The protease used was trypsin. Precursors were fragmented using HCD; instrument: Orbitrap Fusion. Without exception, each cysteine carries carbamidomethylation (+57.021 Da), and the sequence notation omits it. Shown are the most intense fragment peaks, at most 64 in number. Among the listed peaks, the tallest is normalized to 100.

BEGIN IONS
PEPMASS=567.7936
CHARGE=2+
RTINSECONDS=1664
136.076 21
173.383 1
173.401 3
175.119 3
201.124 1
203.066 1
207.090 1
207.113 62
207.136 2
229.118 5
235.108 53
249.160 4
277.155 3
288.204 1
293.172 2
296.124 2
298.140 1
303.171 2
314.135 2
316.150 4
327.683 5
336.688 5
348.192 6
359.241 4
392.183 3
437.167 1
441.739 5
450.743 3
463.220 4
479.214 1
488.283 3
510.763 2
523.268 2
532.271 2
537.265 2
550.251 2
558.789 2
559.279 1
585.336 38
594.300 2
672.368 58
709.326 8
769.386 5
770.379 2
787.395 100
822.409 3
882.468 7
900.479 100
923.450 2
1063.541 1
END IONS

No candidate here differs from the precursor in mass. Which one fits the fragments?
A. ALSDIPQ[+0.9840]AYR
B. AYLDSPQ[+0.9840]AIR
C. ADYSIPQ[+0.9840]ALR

Final answer: B, AYLDSPQ[+0.9840]AIR. Counting the matched b and y ions gives 3 for A, 17 for B and 10 for C.

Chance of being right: 0.99
Peak labels: {"136.08": "immonium Y", "175.12": "y1", "201.12": "int LD-CO", "203.07": "int DS", "207.11": "a2", "229.12": "int LD", "235.11": "b2", "249.16": "int YL-CO", "277.16": "int YL", "288.20": "y2", "293.17": "y5++", "296.12": "int SPQ[+0.9840]-H2O", "298.14": "int PQ[+0.9840]A", "314.14": "int SPQ[+0.9840]", "316.15": "int LDS", "327.68": "y6-H2O++", "336.69": "y6++", "348.19": "b3", "359.24": "y3", "392.18": "int YLD", "441.74": "y8-H2O++", "450.74": "y8++", "463.22": "b4", "479.21": "int YLDS", "488.28": "y4", "523.27": "y9-H2O++", "532.27": "y9++", "550.25": "b5", "558.79": "prec-H2O++", "559.28": "prec-NH3++", "585.34": "y5", "672.37": "y6", "769.39": "y7-H2O", "787.40": "y7", "882.47": "y8-H2O", "900.48": "y8", "1063.54": "y9"}